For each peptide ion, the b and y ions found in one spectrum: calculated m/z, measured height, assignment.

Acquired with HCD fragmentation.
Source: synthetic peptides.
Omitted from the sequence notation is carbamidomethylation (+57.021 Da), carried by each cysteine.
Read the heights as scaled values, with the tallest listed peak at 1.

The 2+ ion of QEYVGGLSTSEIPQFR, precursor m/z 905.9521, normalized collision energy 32
175.119:0.08[y1] 258.108:0.39[b2] 322.187:0.04[y2] 421.172:0.42[b3] 450.246:0.02[y3] 520.240:0.05[b4] 547.299:0.94[y4] 577.262:0.01[b5] 634.283:0.01[b6] 660.383:0.23[y5]
747.367:0.03[b7] 789.425:0.09[y6] 834.399:0.01[b8] 876.457:0.22[y7] 977.505:0.24[y8] 1022.479:0.01[b10] 1064.537:0.63[y9] 1151.521:0.01[b11] 1177.621:0.14[y10] 1234.643:0.27[y11]
1291.664:1.00[y12] 1390.733:0.31[y13] 1553.796:0.17[y14] 1682.838:0.01[y15]

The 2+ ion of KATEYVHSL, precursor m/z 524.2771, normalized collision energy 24
110.071:0.14[immonium H] 132.102:0.03[y1] 200.139:0.16[b2] 219.134:0.40[y2] 301.187:0.04[b3] 356.193:0.32[y3] 415.214:0.87[b7++] 424.711:0.03[y7++] 430.230:0.07[b4] 455.261:0.08[y4]
458.730:1.00[b8++] 593.293:0.05[b5] 618.325:0.14[y5] 692.361:0.37[b6] 747.367:0.08[y6] 829.420:0.40[b7] 848.415:0.50[y7] 919.452:0.60[y8]

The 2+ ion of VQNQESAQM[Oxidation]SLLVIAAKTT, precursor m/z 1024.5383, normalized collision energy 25
228.134:0.17[b2] 342.177:0.13[b3] 349.208:0.33[y3] 420.245:0.37[y4] 470.236:0.14[b4] 491.282:1.00[y5] 599.278:0.28[b5] 604.366:0.76[y6] 703.435:0.37[y7] 816.519:0.14[y8]
1163.670:0.05[y11] 1232.558:0.06[b11] 1291.729:0.13[y12] 1345.642:0.05[b12] 1449.798:0.07[y14]

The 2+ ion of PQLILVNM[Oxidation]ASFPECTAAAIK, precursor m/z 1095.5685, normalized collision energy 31
147.113:0.06[y1] 226.119:0.60[b2] 260.197:0.08[y2] 331.234:0.10[y3] 339.203:1.00[b3] 402.271:0.08[y4] 452.287:0.63[b4] 473.308:0.05[y5] 565.371:0.41[b5] 574.356:0.04[y6]
664.439:0.22[b6] 734.387:0.07[y7] 778.482:0.05[b7] 925.518:0.04[b8] 960.482:0.58[y9] 1083.587:0.03[b10] 1107.550:0.13[y10] 1194.582:0.20[y11] 1230.655:0.06[b11] 1265.620:0.18[y12]
1412.655:0.09[y13] 1526.698:0.22[y14] 1625.766:0.11[y15] 1738.850:0.07[y16]